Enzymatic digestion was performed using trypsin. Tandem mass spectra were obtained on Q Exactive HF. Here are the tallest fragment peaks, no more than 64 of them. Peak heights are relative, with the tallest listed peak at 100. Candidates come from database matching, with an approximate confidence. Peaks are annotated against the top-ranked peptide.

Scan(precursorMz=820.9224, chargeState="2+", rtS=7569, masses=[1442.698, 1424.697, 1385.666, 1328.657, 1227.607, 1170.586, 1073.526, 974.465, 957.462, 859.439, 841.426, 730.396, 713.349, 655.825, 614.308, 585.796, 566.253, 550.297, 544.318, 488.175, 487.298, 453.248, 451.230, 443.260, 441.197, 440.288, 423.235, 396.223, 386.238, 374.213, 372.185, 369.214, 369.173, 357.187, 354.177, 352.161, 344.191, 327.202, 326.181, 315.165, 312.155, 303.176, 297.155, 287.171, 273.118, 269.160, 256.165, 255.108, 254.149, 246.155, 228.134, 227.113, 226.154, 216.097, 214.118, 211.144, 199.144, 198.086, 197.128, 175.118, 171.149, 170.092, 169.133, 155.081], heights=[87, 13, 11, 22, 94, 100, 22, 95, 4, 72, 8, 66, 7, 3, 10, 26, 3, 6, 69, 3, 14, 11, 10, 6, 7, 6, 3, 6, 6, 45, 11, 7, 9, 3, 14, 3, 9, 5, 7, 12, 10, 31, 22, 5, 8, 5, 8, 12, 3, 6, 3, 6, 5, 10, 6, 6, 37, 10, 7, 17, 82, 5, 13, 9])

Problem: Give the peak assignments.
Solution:
175.118	y_1 +R
246.155	y_2 +A
303.176	y_3 +G
374.213	y_4 +A
487.298	y_5 +I
544.318	y_6 +G
730.396	y_7 +W
859.439	y_8 +E
974.465	y_9 +D
1073.526	y_10 +V
1170.586	y_11 +P
585.796	y_11 2+
1227.607	y_12 +G
614.308	y_12 2+
1328.657	y_13 +T
1385.666	y_14 +G
1442.698	y_15 +G
199.144	b_2 +VV
256.165	b_3 +G
357.187	y_4-NH3
841.426	y_8-H2O
655.825	y_13-H2O 2+
1424.697	y_15-H2O
396.223	b_5-H2O
453.248	b_6-H2O
550.297	b_7-H2O
171.149	a_2
155.081	internal-GP
169.133	internal-PV-CO
197.128	internal-PV
198.086	internal-GGT-H2O
214.118	internal-VGG
216.097	internal-GGT
254.149	internal-GPV
273.118	internal-GGTG
312.155	internal-PVD
315.165	internal-VGGT
369.173	internal-GPVD
441.197	internal-PVDE
488.175	internal-DEWG

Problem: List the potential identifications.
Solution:
  VVGGTGPVDEWGIAGAR, probability 99%

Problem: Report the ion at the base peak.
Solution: The ion at m/z 1170.586 is y_11, corresponding to the last 11 residues (PVDEWGIAGAR), charge 1+.

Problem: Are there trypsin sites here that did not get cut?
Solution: No missed sites.

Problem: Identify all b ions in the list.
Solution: b2 and b3.

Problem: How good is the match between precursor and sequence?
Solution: The theoretical value, m/z 820.9232, yields a relative error of -1.0 ppm.